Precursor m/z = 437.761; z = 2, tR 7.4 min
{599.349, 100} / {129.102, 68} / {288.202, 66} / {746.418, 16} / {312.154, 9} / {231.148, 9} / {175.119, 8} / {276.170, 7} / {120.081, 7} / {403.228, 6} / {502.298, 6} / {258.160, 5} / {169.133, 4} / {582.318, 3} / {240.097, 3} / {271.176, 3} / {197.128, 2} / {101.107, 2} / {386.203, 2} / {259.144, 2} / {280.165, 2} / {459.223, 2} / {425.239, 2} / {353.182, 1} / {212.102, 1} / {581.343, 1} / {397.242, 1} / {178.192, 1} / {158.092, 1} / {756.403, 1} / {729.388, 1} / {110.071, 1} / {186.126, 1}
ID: KFPVDLR
Reliability: 99%
Modifications: none
Molecular formula: C41H67N11O10
Theoretical neutral mass: 873.5072 Da
Explained intensity: 74%
Cleavages seen: 6 of 6
Measured neutral mass: 873.507 Da
Annotated peaks:
599.349 → y5
288.202 → y2
746.418 → y6
312.154 → internal PVD
175.119 → y1
276.170 → b2
120.081 → imm(F)
403.228 → y3
502.298 → y4
258.160 → b2-H2O
169.133 → internal PV-CO
582.318 → y5-NH3
271.176 → y2-NH3
197.128 → internal PV
101.107 → a1
386.203 → y3-NH3
259.144 → b2-NH3
459.223 → internal FPVD
425.239 → internal PVDL
581.343 → y5-H2O
158.092 → y1-NH3
729.388 → y6-NH3

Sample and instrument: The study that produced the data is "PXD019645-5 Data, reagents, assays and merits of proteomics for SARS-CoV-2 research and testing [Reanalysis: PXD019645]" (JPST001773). Proteolytic enzyme: trypsin. Instrument used: Orbitrap Fusion Lumos.